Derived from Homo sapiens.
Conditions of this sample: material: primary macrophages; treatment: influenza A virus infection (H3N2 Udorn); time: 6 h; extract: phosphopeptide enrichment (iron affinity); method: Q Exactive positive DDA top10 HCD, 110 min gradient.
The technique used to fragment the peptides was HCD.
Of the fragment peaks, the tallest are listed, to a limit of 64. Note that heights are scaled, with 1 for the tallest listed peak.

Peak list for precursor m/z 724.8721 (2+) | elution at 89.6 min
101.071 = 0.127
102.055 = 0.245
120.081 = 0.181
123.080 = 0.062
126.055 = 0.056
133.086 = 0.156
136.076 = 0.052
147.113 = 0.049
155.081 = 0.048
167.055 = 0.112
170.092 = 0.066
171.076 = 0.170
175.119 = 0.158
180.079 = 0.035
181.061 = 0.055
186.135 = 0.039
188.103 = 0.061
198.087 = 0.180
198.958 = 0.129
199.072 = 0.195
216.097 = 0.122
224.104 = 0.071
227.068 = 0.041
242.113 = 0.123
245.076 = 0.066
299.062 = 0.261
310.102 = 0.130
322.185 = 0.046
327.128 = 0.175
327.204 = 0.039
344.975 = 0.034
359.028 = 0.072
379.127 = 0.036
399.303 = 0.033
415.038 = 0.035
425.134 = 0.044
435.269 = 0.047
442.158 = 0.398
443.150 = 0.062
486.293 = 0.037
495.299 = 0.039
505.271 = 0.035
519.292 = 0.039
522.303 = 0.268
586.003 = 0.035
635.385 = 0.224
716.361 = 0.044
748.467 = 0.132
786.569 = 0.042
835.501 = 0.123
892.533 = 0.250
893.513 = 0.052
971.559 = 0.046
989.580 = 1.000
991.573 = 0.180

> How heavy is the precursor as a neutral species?
The neutral mass is 1447.730 Da, from (m/z − 1.00728) × 2.

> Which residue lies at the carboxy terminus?
R, arginine.

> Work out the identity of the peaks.
175.119 y1 +R | 322.185 y2 +F | 435.269 y3 +L | 522.303 y4 +S | 635.385 y5 +L | 748.467 y6 +L | 835.501 y7 +S | 892.533 y8 +G | 989.580 y9 +P | 495.299 y9(2+) | 216.097 b2 +QS | 505.271 y4-17 | 971.559 y9-18 | 486.293 y9-18(2+) | 198.087 b2-18 | 199.072 b2-17 | 327.128 b3-18 | 442.158 b4-18 | 101.071 a1 | 188.103 a2 | 716.361 p-17(2+) | 155.081 int PG | 224.104 int PGS-18 | 227.068 int ED-18 | 242.113 int PGS | 245.076 int ED | 102.055 E immonium | 120.081 F immonium

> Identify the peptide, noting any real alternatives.
QSEDPGSLLSLFR
Confidence in the match: 0.99

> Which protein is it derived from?
Amino acid transporter heavy chain SLC3A2 (SLC3A2, P08195), residues 512 to 524.

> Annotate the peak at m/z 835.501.
Ion y7 is the peak at m/z 835.501: the last 7 residues (SLLSLFR), charge 1+.

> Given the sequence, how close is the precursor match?
The calculated m/z equals 724.8726; accordingly, the error equals -0.7 ppm.